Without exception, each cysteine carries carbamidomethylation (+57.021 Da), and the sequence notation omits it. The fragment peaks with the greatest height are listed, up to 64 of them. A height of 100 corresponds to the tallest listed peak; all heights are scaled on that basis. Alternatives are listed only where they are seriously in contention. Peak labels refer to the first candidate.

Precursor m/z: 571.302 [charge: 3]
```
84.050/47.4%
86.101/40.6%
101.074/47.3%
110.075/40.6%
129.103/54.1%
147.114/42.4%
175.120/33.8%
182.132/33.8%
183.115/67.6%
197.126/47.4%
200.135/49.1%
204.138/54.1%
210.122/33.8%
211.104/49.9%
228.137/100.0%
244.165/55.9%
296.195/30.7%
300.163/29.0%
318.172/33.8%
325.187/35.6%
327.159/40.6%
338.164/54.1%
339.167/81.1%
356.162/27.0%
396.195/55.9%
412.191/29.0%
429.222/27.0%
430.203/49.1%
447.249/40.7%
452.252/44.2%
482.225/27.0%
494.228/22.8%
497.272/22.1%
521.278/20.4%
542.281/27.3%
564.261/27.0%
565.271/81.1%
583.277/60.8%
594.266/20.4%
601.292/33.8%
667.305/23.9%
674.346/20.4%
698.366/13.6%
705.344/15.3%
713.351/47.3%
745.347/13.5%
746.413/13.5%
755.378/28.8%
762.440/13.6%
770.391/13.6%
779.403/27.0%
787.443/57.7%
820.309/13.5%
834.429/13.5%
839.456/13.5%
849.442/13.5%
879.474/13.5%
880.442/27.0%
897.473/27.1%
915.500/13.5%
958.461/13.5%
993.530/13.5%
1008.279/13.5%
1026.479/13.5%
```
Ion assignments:
- 129.103: y1-H2O
- 147.114: y1
- 204.138: y2
- 210.122: b2-H2O
- 211.104: b2-NH3
- 228.137: b2
- 318.172: y3
- 339.167: b3-NH3
- 396.195: b4-NH3
- 429.222: y4-H2O
- 430.203: y4-NH3
- 583.277: b6-H2O
- 601.292: b6
- 674.346: y6
- 698.366: b7
- 770.391: y7-NH3
- 779.403: b8-H2O
- 787.443: y7
- 897.473: y8-H2O
- 915.500: y8
Putative peptide: QVQGSTPVQLNLENGK - 0.99
PTMs: none
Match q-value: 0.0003
Protein's organism: Escherichia coli
Order taken from the database: Q1-V2, Q3-T6, N11-E13

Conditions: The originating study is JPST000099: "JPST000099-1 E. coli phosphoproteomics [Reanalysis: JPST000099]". The sample was prepared from Escherichia coli. Sample details: extract: phosphopeptide enrichment. Digestion was done with trypsin. The instrument in this experiment was TripleTOF 5600.